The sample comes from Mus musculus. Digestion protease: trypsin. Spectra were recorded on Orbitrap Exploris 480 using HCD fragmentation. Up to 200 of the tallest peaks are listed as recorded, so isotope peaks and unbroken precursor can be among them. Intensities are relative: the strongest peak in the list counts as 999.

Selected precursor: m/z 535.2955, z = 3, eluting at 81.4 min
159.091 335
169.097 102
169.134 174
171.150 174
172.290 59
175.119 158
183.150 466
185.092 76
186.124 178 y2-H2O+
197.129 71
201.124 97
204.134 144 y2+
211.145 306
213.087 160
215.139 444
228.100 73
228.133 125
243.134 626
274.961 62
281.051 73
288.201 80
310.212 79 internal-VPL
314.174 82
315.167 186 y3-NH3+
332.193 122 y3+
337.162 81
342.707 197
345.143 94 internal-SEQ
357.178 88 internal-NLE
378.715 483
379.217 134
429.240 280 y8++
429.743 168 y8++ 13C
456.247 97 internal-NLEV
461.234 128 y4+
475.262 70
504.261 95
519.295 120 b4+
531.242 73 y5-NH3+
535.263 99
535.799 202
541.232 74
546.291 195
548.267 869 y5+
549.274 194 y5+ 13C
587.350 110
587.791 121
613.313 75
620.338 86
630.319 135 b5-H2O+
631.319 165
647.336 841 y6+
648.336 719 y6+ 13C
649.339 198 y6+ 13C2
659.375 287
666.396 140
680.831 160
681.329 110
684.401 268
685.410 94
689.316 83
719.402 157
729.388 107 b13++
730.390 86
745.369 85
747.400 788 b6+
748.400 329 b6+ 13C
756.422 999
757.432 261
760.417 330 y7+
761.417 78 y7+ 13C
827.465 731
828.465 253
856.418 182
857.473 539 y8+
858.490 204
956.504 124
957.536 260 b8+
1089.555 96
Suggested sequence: KYNLEVPLVSEQGK
Confidence: very high
Competing matches: n/a
PTMs: none; Chemical formula: C72H118N18O23; Calculated monoisotopic mass: 1602.8617 Da; Precursor error: +1.8 ppm; Source protein: High affinity immunoglobulin gamma Fc receptor I (Fcgr1, P26151); Position in protein: 330-343; Observed mass: 1602.865 Da